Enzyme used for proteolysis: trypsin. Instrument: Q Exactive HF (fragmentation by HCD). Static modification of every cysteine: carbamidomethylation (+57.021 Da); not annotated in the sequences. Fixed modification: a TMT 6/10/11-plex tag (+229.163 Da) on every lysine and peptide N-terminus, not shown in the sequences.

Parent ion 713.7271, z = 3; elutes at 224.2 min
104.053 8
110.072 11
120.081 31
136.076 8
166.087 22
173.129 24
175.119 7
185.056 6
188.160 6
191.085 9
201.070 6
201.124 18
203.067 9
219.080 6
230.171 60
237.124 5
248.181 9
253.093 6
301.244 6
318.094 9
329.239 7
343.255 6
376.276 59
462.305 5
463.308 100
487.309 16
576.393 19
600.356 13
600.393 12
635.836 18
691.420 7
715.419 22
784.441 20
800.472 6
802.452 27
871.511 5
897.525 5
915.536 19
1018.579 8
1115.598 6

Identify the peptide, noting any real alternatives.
{"VGTLDSLMSLSDDISK": 0.99}

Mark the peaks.
y2 (463.308); cleaved tag (230.171); y1 (376.276); b6 (802.452); int SL-CO (173.129); b5 (715.419); b6-H2O (784.441); b7 (915.536); y3 (576.393); int SL (201.124); b3 (487.309); b4 (600.393); int MS-CO (191.085); int SDD (318.094); int DS (203.067); imm. M (104.053); b1 (329.239); y4 (691.420); int MS-H2O (201.070); int DS-H2O (185.056); a1 (301.244); b9-H2O (1115.598); int MS (219.080); b7-H2O (897.525)

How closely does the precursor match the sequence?
Theory gives m/z 713.7255; the error is then +2.3 ppm.

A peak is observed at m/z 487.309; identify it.
The identity of the m/z 487.309 peak is b3: the first 3 residues (VGT), charge 1+.

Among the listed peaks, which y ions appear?
y1, y2, y3 and y4.

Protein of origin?
V-type proton ATPase subunit C (EHUX00137_LOCUS13884, A0A6U8TSC9), residues 43 to 58; number of other genes with the same peptide: 1.